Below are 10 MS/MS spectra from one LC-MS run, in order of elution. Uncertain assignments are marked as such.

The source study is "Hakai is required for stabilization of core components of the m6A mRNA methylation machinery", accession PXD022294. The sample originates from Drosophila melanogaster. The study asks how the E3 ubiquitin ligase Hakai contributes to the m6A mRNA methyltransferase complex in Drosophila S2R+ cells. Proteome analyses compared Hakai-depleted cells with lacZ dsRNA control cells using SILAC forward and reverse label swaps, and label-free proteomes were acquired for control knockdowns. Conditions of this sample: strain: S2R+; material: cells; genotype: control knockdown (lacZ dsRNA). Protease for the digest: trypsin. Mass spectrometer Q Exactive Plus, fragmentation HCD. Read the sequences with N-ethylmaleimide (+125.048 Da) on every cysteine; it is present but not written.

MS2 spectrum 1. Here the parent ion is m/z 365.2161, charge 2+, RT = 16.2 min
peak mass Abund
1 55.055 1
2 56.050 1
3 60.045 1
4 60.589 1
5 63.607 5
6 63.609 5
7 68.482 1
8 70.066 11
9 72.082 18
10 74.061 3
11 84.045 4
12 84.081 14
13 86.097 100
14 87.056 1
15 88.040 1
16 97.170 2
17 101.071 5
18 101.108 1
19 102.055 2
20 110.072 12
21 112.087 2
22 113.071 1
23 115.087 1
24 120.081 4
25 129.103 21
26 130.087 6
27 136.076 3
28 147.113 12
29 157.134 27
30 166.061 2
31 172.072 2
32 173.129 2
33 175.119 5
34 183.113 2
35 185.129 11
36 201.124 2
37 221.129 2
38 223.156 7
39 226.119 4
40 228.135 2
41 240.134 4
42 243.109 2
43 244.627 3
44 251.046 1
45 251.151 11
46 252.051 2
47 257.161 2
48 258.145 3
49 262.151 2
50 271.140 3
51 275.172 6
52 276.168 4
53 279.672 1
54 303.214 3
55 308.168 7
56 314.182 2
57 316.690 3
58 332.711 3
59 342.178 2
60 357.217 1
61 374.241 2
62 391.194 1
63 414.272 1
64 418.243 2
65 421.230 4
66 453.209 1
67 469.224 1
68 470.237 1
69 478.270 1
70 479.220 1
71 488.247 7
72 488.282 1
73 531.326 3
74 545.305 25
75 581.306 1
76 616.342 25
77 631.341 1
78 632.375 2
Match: LAGNVQK [fairly confident]
Precursor mass error: -0.6 ppm
Taxon: Drosophila melanogaster
Peak labels: 86.097 [imm. L/I], 157.134 [a2+], 545.305 [y5+], 616.342 [y6+], 129.103 [y1-H2O+], 72.082 [imm. V], 84.081 [imm. K-NH3], 147.113 [y1+], 185.129 [b2+], 130.087 [y1-NH3+], 275.172 [y2+], 101.071 [imm. Q], 84.045 [imm. Q-NH3], 258.145 [y2-NH3+], 271.140 [GNV internal], 228.135 [VQ internal], 374.241 [y3+], 342.178 [NVQ internal], 243.109 [AGN internal], 172.072 [GN internal], 257.161 [y2-H2O+], 87.056 [imm. N], 488.282 [y4+], 357.217 [y3-NH3+], 101.108 [imm. K]

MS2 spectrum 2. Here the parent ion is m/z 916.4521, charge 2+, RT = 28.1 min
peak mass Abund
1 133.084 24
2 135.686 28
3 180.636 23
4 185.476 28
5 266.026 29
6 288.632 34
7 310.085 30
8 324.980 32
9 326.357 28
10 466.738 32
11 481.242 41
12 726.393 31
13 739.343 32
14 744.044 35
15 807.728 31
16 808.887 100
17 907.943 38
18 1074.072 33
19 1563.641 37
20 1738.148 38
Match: no reliable match

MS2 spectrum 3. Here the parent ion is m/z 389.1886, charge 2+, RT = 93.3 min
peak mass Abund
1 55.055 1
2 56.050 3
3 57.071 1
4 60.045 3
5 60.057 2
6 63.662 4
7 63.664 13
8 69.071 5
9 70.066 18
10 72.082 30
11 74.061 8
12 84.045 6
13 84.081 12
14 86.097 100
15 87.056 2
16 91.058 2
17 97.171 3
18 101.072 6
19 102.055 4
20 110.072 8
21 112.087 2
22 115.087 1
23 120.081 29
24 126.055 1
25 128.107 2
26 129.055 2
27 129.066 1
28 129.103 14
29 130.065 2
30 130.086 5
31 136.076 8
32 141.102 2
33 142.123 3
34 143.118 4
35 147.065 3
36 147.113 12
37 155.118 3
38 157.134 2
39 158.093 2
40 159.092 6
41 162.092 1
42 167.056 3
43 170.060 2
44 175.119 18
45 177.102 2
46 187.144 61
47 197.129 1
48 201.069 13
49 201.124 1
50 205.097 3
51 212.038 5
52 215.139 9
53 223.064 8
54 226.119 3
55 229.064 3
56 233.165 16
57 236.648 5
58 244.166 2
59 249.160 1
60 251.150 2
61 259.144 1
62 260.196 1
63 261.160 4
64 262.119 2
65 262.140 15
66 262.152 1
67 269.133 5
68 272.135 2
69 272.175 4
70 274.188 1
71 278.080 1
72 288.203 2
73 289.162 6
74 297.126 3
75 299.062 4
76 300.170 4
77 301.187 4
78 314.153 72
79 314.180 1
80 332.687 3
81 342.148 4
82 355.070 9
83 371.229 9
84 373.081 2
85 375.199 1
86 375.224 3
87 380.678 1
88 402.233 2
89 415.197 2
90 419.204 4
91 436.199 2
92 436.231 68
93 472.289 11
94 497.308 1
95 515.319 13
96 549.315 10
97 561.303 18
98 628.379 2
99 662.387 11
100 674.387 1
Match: none found

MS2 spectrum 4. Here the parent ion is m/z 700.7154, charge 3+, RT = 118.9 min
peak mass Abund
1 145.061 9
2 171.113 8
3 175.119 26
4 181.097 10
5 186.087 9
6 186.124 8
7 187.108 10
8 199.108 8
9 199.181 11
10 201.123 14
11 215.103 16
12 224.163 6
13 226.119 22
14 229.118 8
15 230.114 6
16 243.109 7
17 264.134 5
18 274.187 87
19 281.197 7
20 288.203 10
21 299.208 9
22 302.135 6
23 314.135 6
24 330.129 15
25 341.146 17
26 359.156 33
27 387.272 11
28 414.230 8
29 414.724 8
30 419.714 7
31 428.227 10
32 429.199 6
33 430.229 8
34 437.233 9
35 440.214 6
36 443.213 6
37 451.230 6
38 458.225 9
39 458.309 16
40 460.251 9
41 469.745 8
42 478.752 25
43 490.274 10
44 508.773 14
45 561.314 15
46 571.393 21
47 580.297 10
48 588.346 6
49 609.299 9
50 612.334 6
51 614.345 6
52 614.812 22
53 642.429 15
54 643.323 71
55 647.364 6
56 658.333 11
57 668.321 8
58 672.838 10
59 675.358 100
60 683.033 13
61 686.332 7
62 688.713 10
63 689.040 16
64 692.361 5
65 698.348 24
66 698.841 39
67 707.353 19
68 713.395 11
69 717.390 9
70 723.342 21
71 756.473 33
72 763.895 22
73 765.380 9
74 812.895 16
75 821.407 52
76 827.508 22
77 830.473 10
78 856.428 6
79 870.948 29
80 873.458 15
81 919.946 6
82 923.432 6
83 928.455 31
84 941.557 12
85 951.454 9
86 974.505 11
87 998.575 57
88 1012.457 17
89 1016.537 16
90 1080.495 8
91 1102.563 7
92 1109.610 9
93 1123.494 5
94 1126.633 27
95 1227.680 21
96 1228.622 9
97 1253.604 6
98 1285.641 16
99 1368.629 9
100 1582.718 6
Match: unassigned
A peptide near this m/z would explain some peaks: GKIPTDPM[Oxidation]YEEVNSAFER [z=3] - 175.119 [y1+], 186.124 [b2+], 299.208 [b3+], 451.230 [y3+], 609.299 [y5+], 612.334 [b6+], 723.342 [y6+], 856.428 [b8+], 951.454 [y8+], 1080.495 [y9+]

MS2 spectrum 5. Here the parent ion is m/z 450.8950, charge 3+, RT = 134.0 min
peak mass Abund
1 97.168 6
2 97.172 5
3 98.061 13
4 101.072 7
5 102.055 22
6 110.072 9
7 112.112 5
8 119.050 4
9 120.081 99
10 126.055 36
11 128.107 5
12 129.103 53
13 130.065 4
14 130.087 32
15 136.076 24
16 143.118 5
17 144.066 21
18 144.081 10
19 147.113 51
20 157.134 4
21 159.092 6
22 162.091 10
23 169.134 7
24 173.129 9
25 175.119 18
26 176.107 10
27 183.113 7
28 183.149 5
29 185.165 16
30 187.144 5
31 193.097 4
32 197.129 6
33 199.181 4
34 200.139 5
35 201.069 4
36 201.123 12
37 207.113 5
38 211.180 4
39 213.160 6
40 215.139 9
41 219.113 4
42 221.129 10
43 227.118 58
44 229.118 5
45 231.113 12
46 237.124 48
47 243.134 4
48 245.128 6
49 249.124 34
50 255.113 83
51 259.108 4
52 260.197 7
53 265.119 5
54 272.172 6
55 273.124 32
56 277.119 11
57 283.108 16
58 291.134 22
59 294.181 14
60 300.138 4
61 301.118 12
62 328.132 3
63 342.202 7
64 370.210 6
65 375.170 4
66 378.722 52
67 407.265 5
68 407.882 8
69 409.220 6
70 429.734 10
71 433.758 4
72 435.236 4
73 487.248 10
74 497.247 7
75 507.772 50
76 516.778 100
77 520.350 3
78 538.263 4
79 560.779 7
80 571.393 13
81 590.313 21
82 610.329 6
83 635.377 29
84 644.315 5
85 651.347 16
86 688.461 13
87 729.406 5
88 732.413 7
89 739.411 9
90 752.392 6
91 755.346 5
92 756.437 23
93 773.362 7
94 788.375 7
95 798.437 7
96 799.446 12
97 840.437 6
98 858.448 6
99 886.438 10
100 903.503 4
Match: no peptide assigned

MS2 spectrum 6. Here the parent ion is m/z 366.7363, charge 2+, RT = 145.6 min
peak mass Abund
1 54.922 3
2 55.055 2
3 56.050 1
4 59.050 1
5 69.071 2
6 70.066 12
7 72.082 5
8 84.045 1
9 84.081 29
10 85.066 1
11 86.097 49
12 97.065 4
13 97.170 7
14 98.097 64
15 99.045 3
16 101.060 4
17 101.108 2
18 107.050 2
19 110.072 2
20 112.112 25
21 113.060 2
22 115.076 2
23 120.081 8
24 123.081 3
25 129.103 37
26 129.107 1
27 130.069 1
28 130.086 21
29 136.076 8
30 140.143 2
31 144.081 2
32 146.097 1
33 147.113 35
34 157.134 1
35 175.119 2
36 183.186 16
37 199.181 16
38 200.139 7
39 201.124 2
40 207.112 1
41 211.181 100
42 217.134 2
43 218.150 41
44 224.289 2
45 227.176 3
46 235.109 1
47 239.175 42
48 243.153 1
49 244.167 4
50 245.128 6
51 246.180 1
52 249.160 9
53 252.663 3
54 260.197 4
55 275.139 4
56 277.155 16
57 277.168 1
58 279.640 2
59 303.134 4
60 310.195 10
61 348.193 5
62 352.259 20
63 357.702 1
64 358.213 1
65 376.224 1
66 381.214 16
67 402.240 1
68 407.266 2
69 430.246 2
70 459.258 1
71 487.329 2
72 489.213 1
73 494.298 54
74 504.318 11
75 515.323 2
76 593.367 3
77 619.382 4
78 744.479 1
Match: unassigned

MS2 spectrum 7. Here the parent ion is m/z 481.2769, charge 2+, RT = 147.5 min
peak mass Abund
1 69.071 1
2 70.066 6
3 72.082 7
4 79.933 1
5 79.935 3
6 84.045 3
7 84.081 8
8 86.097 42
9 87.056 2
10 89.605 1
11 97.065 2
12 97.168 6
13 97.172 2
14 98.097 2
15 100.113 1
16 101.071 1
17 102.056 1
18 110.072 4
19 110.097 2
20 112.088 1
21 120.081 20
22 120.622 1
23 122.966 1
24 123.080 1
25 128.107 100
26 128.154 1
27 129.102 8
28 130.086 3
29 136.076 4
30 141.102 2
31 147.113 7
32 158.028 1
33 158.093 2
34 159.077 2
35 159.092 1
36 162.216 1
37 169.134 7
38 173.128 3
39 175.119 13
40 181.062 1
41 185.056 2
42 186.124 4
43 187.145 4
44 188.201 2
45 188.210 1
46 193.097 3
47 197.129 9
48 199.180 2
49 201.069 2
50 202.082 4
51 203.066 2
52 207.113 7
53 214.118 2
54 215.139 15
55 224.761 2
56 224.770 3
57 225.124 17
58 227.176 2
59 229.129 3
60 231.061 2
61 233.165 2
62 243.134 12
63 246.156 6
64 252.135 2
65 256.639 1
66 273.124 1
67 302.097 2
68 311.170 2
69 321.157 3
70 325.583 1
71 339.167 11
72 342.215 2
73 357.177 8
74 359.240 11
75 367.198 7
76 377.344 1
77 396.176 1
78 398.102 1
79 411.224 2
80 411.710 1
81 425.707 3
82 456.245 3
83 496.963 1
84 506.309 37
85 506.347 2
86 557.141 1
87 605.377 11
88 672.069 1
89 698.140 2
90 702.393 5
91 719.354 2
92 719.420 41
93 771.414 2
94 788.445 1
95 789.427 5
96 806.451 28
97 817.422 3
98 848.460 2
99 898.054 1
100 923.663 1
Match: ILNDLFAR [tentative]
Peak labels: 86.097 [imm. L/I], 506.309 [y4+], 120.081 [imm. F], 175.119 [y1+], 246.156 [y2+], 229.129 [y2-NH3+], 456.245 [b4+], 87.056 [imm. N], 848.460 [y7+], 227.176 [b2+], 311.170 [y5++], 158.093 [y1-NH3+], 199.180 [a2+], 112.088 [imm. R-NH3]

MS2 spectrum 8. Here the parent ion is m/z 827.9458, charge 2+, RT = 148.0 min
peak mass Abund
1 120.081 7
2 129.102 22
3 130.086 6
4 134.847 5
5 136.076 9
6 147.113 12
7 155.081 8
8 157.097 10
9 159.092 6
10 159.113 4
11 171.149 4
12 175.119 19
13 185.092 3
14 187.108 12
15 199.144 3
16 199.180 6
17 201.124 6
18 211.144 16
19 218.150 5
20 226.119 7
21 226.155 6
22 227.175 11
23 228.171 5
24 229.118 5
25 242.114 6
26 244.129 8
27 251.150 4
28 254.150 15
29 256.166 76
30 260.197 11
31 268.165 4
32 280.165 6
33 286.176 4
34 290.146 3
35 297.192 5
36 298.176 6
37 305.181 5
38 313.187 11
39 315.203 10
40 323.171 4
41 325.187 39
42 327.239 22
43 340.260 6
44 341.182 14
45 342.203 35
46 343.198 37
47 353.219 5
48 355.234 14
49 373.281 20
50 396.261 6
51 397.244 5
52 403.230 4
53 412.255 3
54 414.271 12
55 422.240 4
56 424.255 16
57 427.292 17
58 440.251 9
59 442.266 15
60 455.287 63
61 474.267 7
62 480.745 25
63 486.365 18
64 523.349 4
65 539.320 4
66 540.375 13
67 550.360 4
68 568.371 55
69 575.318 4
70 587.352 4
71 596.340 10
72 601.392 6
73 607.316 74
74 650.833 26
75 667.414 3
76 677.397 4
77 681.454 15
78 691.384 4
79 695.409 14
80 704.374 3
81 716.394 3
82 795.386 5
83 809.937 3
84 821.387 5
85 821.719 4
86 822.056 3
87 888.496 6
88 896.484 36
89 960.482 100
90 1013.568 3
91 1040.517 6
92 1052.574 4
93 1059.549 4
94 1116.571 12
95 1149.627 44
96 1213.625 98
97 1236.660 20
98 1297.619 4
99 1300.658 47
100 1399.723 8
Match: none found

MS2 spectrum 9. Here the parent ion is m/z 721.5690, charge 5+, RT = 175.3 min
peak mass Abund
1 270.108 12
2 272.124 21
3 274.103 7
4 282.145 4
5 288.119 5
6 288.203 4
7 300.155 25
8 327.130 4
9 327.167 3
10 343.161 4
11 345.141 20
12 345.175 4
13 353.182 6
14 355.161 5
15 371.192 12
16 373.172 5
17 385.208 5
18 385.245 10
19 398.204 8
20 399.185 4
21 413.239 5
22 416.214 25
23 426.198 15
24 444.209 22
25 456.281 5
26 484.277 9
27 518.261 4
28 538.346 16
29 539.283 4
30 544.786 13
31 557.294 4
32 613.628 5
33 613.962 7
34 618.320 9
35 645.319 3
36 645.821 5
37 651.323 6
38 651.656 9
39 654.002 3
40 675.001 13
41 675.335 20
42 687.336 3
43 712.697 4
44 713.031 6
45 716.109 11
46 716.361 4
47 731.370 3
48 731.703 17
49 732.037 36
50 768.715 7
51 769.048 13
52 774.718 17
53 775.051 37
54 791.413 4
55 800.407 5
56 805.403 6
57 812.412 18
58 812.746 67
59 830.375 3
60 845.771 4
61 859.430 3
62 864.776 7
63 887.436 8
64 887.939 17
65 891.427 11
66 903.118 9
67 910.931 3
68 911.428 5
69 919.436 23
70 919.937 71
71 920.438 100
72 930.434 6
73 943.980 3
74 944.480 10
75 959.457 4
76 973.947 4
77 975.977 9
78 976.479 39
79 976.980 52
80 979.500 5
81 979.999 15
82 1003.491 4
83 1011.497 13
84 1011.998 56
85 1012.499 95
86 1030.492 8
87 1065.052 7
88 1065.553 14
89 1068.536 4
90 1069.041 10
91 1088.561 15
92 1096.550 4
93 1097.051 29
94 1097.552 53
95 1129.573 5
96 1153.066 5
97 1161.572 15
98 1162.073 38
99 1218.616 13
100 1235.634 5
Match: no peptide assigned
A peptide near this m/z would explain some peaks: ATDGVIEGIAIGGDRYPGSTFM[Oxidation]DHILR [z=4] - 288.119 [b3+], 288.203 [y2+], 345.141 [b4+], 444.209 [b5+], 538.346 [y4+], 557.294 [b6+], 800.407 [y6+]

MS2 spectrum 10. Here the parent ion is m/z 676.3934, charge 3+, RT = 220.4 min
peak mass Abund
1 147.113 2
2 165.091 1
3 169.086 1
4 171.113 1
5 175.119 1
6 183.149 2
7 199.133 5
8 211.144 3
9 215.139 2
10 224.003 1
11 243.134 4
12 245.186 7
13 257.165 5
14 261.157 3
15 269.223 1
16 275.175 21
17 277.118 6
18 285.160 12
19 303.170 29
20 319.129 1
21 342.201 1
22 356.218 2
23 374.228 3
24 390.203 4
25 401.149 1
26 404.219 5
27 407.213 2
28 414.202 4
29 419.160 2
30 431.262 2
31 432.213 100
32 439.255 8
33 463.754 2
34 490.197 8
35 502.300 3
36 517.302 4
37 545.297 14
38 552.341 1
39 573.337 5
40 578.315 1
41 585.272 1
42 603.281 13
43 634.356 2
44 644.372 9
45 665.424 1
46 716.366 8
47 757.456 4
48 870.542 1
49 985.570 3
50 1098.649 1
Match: none found